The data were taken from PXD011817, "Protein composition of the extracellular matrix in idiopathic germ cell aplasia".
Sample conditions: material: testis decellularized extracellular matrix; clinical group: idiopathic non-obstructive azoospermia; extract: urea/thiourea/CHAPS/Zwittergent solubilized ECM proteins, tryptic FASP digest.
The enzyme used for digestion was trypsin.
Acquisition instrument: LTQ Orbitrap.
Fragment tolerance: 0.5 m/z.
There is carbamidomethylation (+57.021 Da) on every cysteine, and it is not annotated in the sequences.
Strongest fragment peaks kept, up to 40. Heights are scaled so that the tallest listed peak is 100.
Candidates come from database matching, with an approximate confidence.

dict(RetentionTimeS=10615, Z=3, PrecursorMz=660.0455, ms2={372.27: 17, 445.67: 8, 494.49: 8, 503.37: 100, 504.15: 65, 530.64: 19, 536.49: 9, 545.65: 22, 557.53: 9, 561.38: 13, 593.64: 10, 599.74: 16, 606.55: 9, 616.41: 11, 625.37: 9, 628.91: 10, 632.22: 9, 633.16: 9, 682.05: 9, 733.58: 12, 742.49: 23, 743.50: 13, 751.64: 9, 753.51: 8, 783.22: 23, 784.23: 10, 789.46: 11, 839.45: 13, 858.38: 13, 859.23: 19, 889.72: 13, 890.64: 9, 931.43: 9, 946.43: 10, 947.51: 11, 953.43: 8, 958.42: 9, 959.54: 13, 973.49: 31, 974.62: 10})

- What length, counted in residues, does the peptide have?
  Length: 17 residues.

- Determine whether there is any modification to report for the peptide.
  No reportable modification.

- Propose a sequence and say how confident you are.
    SLSLSKLEDPHVDIIRR, probability 99%

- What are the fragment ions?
  503.37: y8++; 973.49: b9; 889.72: y15++; 858.38: b8; 616.41: b6; 789.46: y13++; 974.62: b9 M+1; 682.05: y11++; 625.37: y10++; 557.53: y4; 753.51: y6-H2O

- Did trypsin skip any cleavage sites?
  2 skipped, after K6 and R16.

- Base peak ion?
  m/z 503.37 corresponds to y8++, i.e. the last 8 residues (PHVDIIRR), charge 2+.